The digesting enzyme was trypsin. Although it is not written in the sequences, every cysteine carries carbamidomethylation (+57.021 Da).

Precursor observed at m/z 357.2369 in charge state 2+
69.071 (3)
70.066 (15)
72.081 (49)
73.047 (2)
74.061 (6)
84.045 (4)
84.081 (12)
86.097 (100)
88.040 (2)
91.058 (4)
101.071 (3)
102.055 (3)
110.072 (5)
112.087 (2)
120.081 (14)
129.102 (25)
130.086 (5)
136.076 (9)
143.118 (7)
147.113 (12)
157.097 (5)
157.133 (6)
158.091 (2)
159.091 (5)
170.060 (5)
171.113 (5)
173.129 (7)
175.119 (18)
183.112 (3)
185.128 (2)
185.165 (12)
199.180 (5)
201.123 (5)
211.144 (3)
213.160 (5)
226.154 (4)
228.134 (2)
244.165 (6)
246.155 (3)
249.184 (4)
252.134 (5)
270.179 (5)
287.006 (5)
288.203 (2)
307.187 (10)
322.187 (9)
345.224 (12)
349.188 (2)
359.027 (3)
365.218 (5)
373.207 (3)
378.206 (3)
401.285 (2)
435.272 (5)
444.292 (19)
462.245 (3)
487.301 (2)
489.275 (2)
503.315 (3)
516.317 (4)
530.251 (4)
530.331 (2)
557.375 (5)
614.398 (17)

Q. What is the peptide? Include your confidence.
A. VGIVVAR [98%]

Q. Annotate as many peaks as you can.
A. 72.08 -> V immonium, 86.10 -> L/I immonium, 112.09 -> R-NH3 immonium, 129.10 -> a2, 143.12 -> int(GI-CO), 157.10 -> b2, 158.09 -> y1-NH3, 171.11 -> int(GI), 175.12 -> y1, 185.17 -> int(IV-CO), 213.16 -> int(IV), 246.16 -> y2, 270.18 -> b3, 345.22 -> y3, 444.29 -> y4, 557.38 -> y5, 614.40 -> y6

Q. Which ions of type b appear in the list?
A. b2 and b3.

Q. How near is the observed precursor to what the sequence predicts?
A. The calculated m/z equals 357.2371; accordingly, the error equals -0.4 ppm.

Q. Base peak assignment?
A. mz=86.097; ion=L/I immonium; description=the immonium ion of leucine or isoleucine